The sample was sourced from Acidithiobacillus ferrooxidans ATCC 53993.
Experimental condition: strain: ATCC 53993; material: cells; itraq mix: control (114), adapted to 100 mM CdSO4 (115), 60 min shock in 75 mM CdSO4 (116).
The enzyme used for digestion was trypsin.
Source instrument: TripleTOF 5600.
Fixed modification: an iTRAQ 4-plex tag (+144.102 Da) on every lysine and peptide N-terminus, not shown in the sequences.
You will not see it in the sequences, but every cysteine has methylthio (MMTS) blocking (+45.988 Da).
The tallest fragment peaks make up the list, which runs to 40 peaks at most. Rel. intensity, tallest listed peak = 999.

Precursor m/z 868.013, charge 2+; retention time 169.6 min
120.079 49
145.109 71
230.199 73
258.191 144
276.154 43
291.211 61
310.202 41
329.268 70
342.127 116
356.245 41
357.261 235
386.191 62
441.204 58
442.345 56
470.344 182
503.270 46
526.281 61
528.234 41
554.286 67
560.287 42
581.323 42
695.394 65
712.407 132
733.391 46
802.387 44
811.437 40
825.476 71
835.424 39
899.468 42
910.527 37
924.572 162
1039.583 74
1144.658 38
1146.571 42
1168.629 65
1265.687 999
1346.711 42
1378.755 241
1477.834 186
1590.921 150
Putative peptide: LVLPEDVLPVLPMR, probability 0.99
Mods: only the fixed ones
Monoisotopic mass: 1734.0235 Da
Backbone bonds with an ion: 8 of 13
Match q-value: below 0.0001
Source protein: Lon protease (lon-2, B7J6T4)
Residues: 14-27
Organism: Acidithiobacillus ferrooxidans
Neutral mass: 1734.011 Da
Fragment annotation:
  712.407 y6
  924.572 y8
  1039.583 y9
  1168.629 y10
  1265.687 y11
  1378.755 y12
  1477.834 y13
  258.191 b1
  357.261 b2
  470.344 b3
  910.527 b7
  386.191 y3-NH3
  695.394 y6-NH3
  230.199 a1
  329.268 a2
  442.345 a3
  342.127 internal-PED
  145.109 tag ion